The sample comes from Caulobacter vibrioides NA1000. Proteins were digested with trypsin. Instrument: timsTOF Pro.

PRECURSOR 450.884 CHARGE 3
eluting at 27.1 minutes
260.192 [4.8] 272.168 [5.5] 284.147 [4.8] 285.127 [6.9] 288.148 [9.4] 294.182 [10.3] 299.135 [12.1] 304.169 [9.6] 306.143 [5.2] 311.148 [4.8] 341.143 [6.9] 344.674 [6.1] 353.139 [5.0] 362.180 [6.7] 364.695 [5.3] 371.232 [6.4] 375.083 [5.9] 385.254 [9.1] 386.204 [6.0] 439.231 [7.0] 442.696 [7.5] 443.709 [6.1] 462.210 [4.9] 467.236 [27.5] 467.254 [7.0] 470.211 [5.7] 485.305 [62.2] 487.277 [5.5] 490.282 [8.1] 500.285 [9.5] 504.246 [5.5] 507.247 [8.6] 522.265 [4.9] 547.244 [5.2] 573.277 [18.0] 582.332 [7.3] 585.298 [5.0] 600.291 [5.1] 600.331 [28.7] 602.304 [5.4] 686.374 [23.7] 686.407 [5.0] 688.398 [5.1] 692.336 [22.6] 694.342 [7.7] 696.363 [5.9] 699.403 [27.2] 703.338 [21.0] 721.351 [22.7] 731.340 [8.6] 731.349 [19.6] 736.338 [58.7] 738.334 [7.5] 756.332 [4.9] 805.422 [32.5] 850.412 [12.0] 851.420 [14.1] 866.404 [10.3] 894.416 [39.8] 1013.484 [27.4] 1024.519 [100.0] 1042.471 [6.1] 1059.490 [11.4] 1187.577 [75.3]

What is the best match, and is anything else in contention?
YYFRPGDTGFK
Confidence: 0.98

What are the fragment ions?
mz,ion
284.147,y5++
294.182,y2+
299.135,a2+
306.143,int(TGF)
439.231,y8++
504.246,y9-NH3++
585.298,y10-H2O++
703.338,y7-H2O+
721.351,y7+
1024.519,y9+
1187.577,y10+

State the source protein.
N-carbamoylputrescine amidase (CCNA_00212, A0A0H3C689), residues 130 to 140.

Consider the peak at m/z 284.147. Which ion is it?
The peak at m/z 284.147 belongs to y5++, i.e. the last 5 residues (DTGFK), charge 2+.

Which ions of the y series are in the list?
y2, y5, y7, y8, y9 and y10.

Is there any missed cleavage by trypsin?
It has none.